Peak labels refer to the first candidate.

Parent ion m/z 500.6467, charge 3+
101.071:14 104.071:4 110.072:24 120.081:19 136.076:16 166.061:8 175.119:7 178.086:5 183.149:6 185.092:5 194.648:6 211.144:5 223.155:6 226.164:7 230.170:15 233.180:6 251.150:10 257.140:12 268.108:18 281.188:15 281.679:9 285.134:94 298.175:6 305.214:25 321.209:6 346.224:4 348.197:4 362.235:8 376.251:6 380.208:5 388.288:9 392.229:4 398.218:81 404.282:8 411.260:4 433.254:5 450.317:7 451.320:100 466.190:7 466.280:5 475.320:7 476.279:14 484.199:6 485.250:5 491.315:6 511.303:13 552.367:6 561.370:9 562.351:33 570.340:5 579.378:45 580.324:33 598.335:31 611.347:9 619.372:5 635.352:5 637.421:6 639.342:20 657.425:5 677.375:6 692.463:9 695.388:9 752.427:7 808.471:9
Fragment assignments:
y1 +K(tmtpro)	451.320
y1^2	226.164
y2 +Q	579.378
y3 +I	692.463
b2 +FH	285.134
b3 +L	398.218
b4 +I	511.303
b5 +S	598.335
b6 +P	695.388
b6^2	348.197
b7 +L	808.471
y2-H2O	561.370
y2-NH3	562.351
y2-NH3^2	281.679
b3-H2O	380.208
b5-H2O	580.324
b6-H2O	677.375
a2	257.140
a5	570.340
int PL-CO	183.149
int SP	185.092
int PL	211.144
int HL-CO	223.155
int HL	251.150
int ISP	298.175
int LISP	411.260
immonium Q	101.071
immonium H	110.072
immonium F	120.081
cleaved tag	305.214
Proposed peptide: FHLISPLIQK(tmtpro) (confidence 0.99)
Modifications: a TMTpro tag on K10
Elemental formula: C66[13C]7H119N15[15N]2O16
Precursor error: -0.9 ppm
Share of listed intensity explained: 70%
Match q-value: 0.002
Protein: Nardilysin (NRDC, O43847)
Location: 708-717
Species: Homo sapiens
Precursor neutral mass: 1498.918 Da
Stretches of unproven order: F1-H2

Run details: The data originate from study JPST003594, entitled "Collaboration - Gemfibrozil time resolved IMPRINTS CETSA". Sample source (organism): Homo sapiens. Conditions of this sample: strain: PC3; fraction: 18. The proteins underwent trypsin digestion. Instrument = Q Exactive; fragmentation = HCD.